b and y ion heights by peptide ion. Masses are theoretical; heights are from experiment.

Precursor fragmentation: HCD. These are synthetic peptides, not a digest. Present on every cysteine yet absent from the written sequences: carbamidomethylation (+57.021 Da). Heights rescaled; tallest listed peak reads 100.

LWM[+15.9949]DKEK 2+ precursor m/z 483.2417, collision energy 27
147.113/41 <y1>; 276.155/9 <y2>; 300.171/32 <b2>; 404.250/27 <y3>; 426.700/91 <y6^2>; 519.277/32 <y4>; 562.233/9 <b4>; 666.313/100 <y5>; 819.371/14 <b6>; 852.392/64 <y6>

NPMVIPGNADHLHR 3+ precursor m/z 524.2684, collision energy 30
175.119/10 <y1>; 212.103/6 <b2>; 281.664/4 <y4^2>; 312.178/6 <y2>; 343.143/8 <b3>; 425.262/4 <y3>; 431.718/3 <y7^2>; 442.212/3 <b4>; 460.228/6 <y8^2>; 508.755/100 <y9^2>
562.321/8 <y4>; 565.297/22 <y10^2>; 614.831/6 <y11^2>; 677.348/7 <y5>; 680.351/7 <y12^2>; 748.385/4 <y6>; 862.428/1 <y7>; 919.449/4 <y8>; 1016.502/13 <y9>

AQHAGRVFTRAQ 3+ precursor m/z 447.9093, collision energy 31
147.076/1 <y1>; 200.103/9 <b2>; 337.162/4 <b3>; 467.764/12 <y8^2>; 475.262/2 <y4>; 503.283/45 <y9^2>; 562.807/1 <b10^2>; 571.812/100 <y10^2>; 622.331/4 <y5>; 635.842/6 <y11^2>
721.399/3 <y6>

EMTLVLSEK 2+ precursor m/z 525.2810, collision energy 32
147.113/14 <y1>; 261.090/13 <b2>; 276.155/12 <y2>; 344.716/2 <y6^2>; 362.138/4 <b3>; 363.187/61 <y3>; 395.239/2 <y7^2>; 476.271/94 <y4>; 575.340/100 <y5>; 688.424/35 <y6>
789.472/59 <y7>; 920.512/3 <y8>

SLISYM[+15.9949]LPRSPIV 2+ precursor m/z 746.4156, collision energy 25
118.086/4 <y1>; 201.123/64 <b2>; 314.207/27 <b3>; 328.223/12 <y3>; 401.239/16 <b4>; 415.255/6 <y4>; 546.299/13 <y9^2>; 571.356/9 <y5>; 589.816/8 <y10^2>; 631.334/6 <b11^2>
646.358/25 <y11^2>; 668.409/100 <y6>; 687.876/17 <b12^2>; 711.338/19 <b6>; 781.493/37 <y7>; 824.422/10 <b7>; 928.528/39 <y8>; 1077.576/8 <b9>; 1091.592/25 <y9>; 1164.608/13 <b10>
1178.624/71 <y10>; 1291.708/10 <y11>

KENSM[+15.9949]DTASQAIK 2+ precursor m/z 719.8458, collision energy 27
147.113/76 <y1>; 258.145/15 <b2>; 260.197/57 <y2>; 331.234/36 <y3>; 372.188/18 <b3>; 447.187/7 <b8^2>; 459.220/9 <b4>; 459.293/10 <y4>; 490.703/13 <b9^2>; 534.255/4 <y10^2>
546.325/22 <y5>; 554.732/33 <b10^2>; 590.251/100 <b11^2>; 591.277/6 <y11^2>; 606.255/8 <b5>; 617.362/19 <y6>; 646.793/18 <b12^2>; 655.798/12 <y12^2>; 718.409/67 <y7>; 721.282/44 <b6>
822.330/7 <b7>; 833.436/28 <y8>; 893.367/25 <b8>; 980.472/23 <y9>; 1067.504/26 <y10>; 1108.458/21 <b10>; 1179.495/77 <b11>; 1181.547/49 <y11>; 1292.579/58 <b12>; 1310.589/46 <y12>

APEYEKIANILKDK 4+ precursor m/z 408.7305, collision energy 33
147.113/33 <y1>; 169.097/11 <b2>; 252.163/8 <y4^2>; 262.140/100 <y2>; 298.140/7 <b3>; 305.527/2 <y8^3>; 308.705/6 <y5^2>; 348.225/2 <y9^3>; 359.674/4 <b6^2>; 365.727/7 <y6^2>
390.235/79 <y3>; 401.245/24 <y7^2>; 416.216/9 <b7^2>; 445.594/3 <y11^3>; 457.787/13 <y8^2>; 461.203/2 <b4>; 503.319/90 <y4>; 520.959/25 <y13^3>; 521.835/18 <y9^2>; 586.356/14 <y10^2>
590.246/3 <b5>; 616.403/34 <y5>; 667.888/28 <y11^2>; 718.341/5 <b6>; 730.446/33 <y6>; 732.409/22 <y12^2>; 801.483/54 <y7>; 831.425/9 <b7>; 914.567/23 <y8>; 1042.662/8 <y9>
1171.704/4 <y10>

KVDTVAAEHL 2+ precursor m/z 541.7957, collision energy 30
132.102/3 <y1>; 228.171/20 <b2>; 269.161/81 <y2>; 343.198/25 <b3>; 398.203/16 <y3>; 444.245/4 <b4>; 469.241/17 <y4>; 476.248/71 <b9^2>; 540.278/41 <y5>; 543.314/9 <b5>
614.351/6 <b6>; 639.346/19 <y6>; 685.388/7 <b7>; 740.394/29 <y7>; 814.430/52 <b8>; 855.421/100 <y8>; 951.489/4 <b9>; 954.489/51 <y9>

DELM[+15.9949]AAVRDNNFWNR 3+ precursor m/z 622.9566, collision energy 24
245.077/48 <b2>; 358.161/17 <b3>; 475.241/7 <y3>; 505.196/10 <b4>; 561.265/17 <y8^2>; 576.233/4 <b5>; 610.800/20 <y9^2>; 646.318/34 <y10^2>; 681.837/95 <y11^2>; 736.353/1 <y5>
746.339/3 <b7>; 755.354/100 <y12^2>; 811.896/63 <y13^2>; 965.422/1 <y7>

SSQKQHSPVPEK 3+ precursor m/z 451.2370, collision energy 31
147.113/26 <y1>; 175.071/13 <b2>; 276.155/7 <y2>; 285.168/10 <y5^2>; 328.684/4 <y6^2>; 348.675/24 <b6^2>; 373.208/100 <y3>; 392.191/29 <b7^2>; 431.225/1 <b4>; 440.717/3 <b8^2>
461.243/1 <y8^2>; 472.277/7 <y4>; 490.251/12 <b9^2>; 525.291/8 <y9^2>; 538.778/3 <b10^2>; 559.283/5 <b5>; 569.329/30 <y5>; 589.320/7 <y10^2>; 603.299/5 <b11^2>; 632.836/5 <y11^2>
656.361/11 <y6>; 696.342/9 <b6>; 783.374/4 <b7>; 793.420/3 <y7>; 979.496/3 <b9>

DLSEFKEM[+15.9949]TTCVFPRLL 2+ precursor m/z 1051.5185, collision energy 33
132.102/8 <y1>; 229.118/100 <b2>; 316.150/47 <b3>; 401.287/11 <y3>; 445.193/25 <b4>; 498.340/88 <y4>; 592.261/10 <b5>; 645.408/47 <y5>; 744.477/16 <y6>; 849.399/17 <b7>
904.507/20 <y7>; 1005.555/34 <y8>

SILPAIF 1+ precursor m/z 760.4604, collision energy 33
166.086/4 <y1>; 201.123/42 <b2>; 279.170/66 <y2>; 314.207/25 <b3>; 350.207/5 <y3>; 411.260/11 <b4>; 447.260/100 <y4>; 482.297/26 <b5>; 560.344/11 <y5>; 595.381/7 <b6>

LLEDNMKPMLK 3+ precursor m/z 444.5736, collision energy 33
147.113/55 <y1>; 227.175/28 <b2>; 260.197/32 <y2>; 374.216/3 <y6^2>; 391.237/9 <y3>; 431.238/15 <y7^2>; 488.290/100 <y4>; 488.751/28 <y8^2>; 553.273/40 <y9^2>; 609.815/31 <y10^2>
616.385/27 <y5>; 747.426/15 <y6>; 861.469/12 <y7>; 976.495/27 <y8>; 1072.517/2 <b9>; 1105.538/6 <y9>